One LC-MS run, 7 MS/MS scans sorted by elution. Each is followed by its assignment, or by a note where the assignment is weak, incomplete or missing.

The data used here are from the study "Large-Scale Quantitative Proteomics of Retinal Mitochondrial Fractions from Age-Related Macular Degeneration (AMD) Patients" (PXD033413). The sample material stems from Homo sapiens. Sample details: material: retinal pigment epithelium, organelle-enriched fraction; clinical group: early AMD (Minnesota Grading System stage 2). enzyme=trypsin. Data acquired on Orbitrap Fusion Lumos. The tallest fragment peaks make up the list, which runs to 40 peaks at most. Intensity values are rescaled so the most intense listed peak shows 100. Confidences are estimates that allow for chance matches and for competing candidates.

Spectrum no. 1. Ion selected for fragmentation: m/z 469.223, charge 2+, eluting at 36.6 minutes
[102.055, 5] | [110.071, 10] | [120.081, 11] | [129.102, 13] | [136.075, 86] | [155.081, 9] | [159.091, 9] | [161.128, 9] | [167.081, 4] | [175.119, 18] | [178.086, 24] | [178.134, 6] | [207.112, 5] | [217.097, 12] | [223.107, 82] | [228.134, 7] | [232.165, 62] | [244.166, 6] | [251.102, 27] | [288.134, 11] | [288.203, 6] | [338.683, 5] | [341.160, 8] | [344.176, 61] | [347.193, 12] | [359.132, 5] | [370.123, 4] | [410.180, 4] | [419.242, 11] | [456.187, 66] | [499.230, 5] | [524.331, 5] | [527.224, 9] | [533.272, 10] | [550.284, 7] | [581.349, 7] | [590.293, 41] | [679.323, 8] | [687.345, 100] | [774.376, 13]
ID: unidentified

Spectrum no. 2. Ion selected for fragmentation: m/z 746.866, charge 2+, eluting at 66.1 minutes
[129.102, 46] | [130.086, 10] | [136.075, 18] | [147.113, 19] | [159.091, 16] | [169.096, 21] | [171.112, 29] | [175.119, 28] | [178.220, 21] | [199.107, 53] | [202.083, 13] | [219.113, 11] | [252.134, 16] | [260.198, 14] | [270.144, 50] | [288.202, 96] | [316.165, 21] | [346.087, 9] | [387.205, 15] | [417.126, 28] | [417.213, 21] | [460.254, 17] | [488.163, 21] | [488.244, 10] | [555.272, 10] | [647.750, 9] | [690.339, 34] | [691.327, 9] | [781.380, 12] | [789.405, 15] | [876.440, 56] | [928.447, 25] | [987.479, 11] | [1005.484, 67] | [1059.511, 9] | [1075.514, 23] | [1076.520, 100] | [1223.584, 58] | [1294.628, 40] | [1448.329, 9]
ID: no peptide assigned

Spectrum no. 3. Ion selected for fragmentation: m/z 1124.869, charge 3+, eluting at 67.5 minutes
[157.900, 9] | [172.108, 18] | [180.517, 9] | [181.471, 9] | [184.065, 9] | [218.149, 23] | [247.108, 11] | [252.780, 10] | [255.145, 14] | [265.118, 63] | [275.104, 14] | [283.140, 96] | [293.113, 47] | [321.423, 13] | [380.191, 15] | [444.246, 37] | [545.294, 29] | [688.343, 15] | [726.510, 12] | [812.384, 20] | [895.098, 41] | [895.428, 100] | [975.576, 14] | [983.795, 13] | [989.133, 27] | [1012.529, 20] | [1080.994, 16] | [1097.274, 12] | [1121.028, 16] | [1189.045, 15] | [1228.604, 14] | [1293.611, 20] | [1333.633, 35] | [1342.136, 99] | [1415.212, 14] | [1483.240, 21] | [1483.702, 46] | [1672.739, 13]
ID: EYIPGQPPLSQSSDSSPTRN(deam)SEPAGLETPEAK picked at isotope +2, probability 90%
Peaks accounted for: 218.149 y2, 265.118 a2, 275.104 b2-H2O, 283.140 int. PGQ, 293.113 b2, 380.191 int. PGQP, 444.246 y4, 545.294 y5, 989.133 y29 3+, 1012.529 y10, 1080.994 y21 2+, 1228.604 y12, 1293.611 y25 2+, 1333.633 y26-NH3 2+, 1342.136 y26 2+

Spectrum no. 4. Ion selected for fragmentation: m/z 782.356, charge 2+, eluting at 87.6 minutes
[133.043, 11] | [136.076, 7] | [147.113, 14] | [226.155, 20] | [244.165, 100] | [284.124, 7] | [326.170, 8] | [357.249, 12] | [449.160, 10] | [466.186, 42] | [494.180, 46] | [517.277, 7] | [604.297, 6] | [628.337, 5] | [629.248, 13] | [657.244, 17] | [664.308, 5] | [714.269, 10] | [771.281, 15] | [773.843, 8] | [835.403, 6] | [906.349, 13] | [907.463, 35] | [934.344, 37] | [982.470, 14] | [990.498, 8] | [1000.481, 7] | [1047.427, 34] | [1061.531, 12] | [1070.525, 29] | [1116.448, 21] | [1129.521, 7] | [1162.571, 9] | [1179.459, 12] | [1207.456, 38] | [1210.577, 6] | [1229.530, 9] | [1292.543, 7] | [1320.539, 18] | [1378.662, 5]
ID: C(pyrocam)VNHYGGYLC(cam)LPK, probability 70%
Peaks accounted for: 133.043 imm. C(cam), 136.076 imm. Y, 147.113 y1, 226.155 y2-H2O, 244.165 y2, 357.249 y3, 466.186 a4, 494.180 b4, 517.277 y4, 604.297 y10 2+, 629.248 a5, 657.244 b5, 714.269 b6, 771.281 b7, 773.843 parent-NH3 2+, 906.349 a8, 907.463 y8, 934.344 b8, 1047.427 b9, 1070.525 y9, 1179.459 a10, 1207.456 b10, 1292.543 a11, 1320.539 b11

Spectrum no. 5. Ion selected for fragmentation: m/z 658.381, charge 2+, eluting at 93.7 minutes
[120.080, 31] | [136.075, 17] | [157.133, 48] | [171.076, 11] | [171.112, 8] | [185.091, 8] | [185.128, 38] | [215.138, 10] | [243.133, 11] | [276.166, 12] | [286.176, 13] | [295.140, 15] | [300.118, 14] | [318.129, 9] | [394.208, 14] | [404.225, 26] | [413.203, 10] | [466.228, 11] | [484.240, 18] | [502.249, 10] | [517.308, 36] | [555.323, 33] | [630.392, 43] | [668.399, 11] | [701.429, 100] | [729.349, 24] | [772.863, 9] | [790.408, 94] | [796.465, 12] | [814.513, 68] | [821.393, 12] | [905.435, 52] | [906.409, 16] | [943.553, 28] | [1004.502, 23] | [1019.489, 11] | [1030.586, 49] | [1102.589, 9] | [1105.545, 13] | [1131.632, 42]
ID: ALTSEIALLQSR(me), probability 90%
Peaks accounted for: 157.133 a2, 185.128 b2, 215.138 int. LT, 243.133 int. EI, 276.166 y2, 286.176 b3, 300.118 int. TSE-H2O, 318.129 int. TSE, 404.225 y3, 484.240 b5-H2O, 502.249 b5, 517.308 y4, 630.392 y5, 701.429 y6, 814.513 y7, 943.553 y8, 1030.586 y9, 1131.632 y10

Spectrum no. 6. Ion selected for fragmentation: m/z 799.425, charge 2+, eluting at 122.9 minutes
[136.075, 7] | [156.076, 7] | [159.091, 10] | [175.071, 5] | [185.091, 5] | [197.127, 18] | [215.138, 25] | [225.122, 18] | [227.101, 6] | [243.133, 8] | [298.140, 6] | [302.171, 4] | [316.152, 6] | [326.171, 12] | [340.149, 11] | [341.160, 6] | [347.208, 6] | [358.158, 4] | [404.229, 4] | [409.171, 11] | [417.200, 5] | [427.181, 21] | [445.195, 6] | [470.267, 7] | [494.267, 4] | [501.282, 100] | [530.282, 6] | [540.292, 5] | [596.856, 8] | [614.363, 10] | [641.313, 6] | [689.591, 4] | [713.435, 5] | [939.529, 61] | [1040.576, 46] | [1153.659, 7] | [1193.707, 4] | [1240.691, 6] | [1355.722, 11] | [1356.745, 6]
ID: none found

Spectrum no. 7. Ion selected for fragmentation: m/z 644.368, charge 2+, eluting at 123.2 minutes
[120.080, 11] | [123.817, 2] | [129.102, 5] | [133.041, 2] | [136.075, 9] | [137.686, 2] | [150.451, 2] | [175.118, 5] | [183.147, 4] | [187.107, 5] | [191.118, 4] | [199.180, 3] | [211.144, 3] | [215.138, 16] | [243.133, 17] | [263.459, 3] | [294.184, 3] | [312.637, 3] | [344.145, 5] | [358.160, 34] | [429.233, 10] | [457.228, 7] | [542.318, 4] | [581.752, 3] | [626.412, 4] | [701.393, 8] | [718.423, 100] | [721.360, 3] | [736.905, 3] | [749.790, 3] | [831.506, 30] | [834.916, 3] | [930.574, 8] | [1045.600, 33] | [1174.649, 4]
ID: unidentified